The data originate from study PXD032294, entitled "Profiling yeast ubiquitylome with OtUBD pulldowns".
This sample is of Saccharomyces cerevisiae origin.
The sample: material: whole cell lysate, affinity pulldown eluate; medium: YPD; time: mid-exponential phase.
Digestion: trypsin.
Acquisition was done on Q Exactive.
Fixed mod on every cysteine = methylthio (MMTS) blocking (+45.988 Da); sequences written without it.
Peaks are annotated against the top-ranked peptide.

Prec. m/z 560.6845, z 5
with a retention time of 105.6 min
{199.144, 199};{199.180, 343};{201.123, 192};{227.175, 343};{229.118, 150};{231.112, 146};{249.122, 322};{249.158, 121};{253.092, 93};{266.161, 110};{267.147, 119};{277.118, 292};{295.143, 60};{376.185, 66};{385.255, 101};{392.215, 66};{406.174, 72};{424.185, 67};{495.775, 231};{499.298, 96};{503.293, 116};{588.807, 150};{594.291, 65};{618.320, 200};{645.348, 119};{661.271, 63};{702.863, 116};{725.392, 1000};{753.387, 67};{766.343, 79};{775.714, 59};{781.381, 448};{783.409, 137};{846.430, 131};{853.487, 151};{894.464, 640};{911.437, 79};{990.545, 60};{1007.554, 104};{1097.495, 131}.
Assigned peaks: y3 385.255, y4 499.298, y6 725.392, y7 853.487, y8 990.545, y8++ 495.775, y10++ 588.807, y11++ 645.348, y12++ 702.863, y13++ 753.387, y16++ 911.437, y20+++ 775.714, b2 199.144, VEF internal 376.185, EFF-H2O internal 406.174, EFF internal 424.185
Ranked matches:
1) VVEFFEVKNDSTDLADHKPENPIR - 99%
Elemental formula: C124H191N33O41
Monoisotopic mass: 2798.3875 Da
Error: -0.5 ppm
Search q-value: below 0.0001
Protein: Uridine permease (FUI1, P38196)
Protein positions: 75-98
Organism: Saccharomyces cerevisiae
Neutral mass: 2798.386 Da
Stretches of unproven order: E3-F4, F5-K8, N9-S11, A15-D16, P19-E20, P22-R24